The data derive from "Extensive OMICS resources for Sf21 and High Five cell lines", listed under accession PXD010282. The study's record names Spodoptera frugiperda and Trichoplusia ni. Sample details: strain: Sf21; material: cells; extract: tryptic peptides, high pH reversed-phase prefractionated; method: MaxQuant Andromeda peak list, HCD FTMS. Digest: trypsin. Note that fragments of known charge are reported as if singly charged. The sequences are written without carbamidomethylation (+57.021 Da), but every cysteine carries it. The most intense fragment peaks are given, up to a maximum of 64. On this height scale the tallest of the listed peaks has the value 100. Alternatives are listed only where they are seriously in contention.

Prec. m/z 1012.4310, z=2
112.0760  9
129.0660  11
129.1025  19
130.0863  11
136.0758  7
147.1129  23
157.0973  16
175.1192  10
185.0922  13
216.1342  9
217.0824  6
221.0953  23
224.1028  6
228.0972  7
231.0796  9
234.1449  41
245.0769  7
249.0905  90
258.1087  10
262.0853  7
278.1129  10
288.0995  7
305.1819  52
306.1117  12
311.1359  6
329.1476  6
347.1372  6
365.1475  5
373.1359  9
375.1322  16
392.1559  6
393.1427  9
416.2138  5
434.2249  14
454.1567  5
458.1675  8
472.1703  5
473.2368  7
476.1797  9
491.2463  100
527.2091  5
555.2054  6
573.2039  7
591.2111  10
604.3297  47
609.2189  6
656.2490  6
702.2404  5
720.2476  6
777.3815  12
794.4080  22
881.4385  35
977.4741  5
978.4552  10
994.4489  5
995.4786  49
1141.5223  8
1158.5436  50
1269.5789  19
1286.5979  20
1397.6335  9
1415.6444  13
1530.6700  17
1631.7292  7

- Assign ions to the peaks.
  147.1129 y1 +K, 234.1449 y2 +S, 305.1819 y3 +A, 434.2249 y4 +E, 491.2463 y5 +G, 604.3297 y6 +L, 794.4080 y7 +W(kyn), 881.4385 y8 +S, 995.4786 y9 +N, 1158.5436 y10 +Y, 1286.5979 y11 +Q, 1415.6444 y12 +E, 1530.6700 y13 +D, 1631.7292 y14 +T, 249.0905 b2 +M(ox)T, 306.1117 b3 +G, 393.1427 b4 +S, 609.2189 b6 +TD, 129.1025 y1-H2O, 130.0863 y1-NH3, 216.1342 y2-H2O, 416.2138 y4-H2O, 473.2368 y5-H2O, 777.3815 y7-NH3, 977.4741 y9-H2O, 978.4552 y9-NH3, 1141.5223 y10-NH3, 1269.5789 y11-NH3, 1397.6335 y12-H2O, 185.0922 b2-CH4SO, 231.0796 b2-H2O, 288.0995 b3-H2O, 329.1476 b4-CH4SO, 375.1322 b4-H2O, 476.1797 b5-H2O, 591.2111 b6-H2O, 720.2476 b7-H2O, 221.0953 a2, 365.1475 a4, 217.0824 TD internal, 245.0769 DE internal, 258.1087 EQ internal, 278.1129 YN internal, 373.1359 DEQ internal, 392.1559 NSW(kyn) internal, 136.0758 immonium Y

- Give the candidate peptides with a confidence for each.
  M(ox)TGSTDEQYNSW(kyn)LGEASK
Est. probability: 90%
Could also be: none close

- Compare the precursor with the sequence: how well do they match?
  The theoretical m/z is 1012.4311, which gives an error of -0.1 ppm.